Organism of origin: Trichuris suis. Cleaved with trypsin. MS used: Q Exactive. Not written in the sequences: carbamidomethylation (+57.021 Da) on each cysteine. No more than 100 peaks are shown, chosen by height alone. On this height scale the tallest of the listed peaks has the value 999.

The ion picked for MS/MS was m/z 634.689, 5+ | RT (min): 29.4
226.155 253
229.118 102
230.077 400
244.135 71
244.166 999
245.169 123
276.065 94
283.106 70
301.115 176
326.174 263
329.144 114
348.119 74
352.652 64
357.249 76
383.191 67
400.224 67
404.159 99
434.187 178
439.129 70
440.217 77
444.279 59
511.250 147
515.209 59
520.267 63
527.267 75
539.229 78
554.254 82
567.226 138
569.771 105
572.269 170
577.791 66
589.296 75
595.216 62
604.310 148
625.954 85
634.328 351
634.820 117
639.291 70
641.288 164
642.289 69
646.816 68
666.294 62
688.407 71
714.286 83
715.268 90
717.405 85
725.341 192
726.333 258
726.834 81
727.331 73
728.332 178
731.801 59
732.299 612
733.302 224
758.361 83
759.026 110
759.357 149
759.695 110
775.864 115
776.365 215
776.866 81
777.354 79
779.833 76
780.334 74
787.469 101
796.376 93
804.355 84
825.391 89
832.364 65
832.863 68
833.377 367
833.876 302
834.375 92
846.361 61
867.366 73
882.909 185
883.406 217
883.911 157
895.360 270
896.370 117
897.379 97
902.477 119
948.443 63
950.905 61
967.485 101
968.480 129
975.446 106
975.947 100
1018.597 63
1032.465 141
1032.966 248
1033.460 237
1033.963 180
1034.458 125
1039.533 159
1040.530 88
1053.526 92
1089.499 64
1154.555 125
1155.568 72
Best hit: DNVKDCYPLDGQVDVCHDHGQICSLPK
Probability: 0.99
Modified residues: only the fixed ones
Calculated monoisotopic mass: 3168.4063 Da
Intensity explained: 66%
Bond coverage: 20 of 26
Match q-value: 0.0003
Observed mass: 3168.409 Da
What each peak is: 226.16 y2-H2O, 229.12 int(LD), 230.08 b2, 244.17 y2, 245.17 y2 13C, 276.07 int(DC), 301.12 int(DGQ), 329.14 b3, 357.25 y3, 383.19 int(PLDG), 404.16 int(KDC), 439.13 int(DCY), 440.22 b4-NH3, 444.28 y4, 511.25 int(PLDGQ), 520.27 y9++, 554.25 b5-H2O, 567.23 int(KDCY), 572.27 b5, 577.79 y10++, 604.31 y5, 714.29 b6-H2O, 715.27 b6-NH3, 717.41 y6, 726.33 y12++, 726.83 y12++ 13C, 727.33 y12++ 13C2, 732.30 b6, 733.30 b6 13C, 759.03 y20+++, 759.36 y20+++ 13C, 759.70 y20+++ 13C2, 775.86 y13++, 833.38 y14++, 833.88 y14++ 13C, 834.38 y14++ 13C2, 867.37 a7, 882.91 y15++, 883.41 y15++ 13C, 883.91 y15++ 13C2, 895.36 b7, 896.37 b7 13C, 897.38 b7 13C2, 902.48 y8, 975.45 y17++, 975.95 y17++ 13C, 1032.97 y18++, 1033.46 y18++ 13C, 1033.96 y18++ 13C2, 1034.46 y18++ 13C3, 1039.53 y9, 1040.53 y9 13C, 1089.50 y19++, 1154.56 y10, 1155.57 y10 13C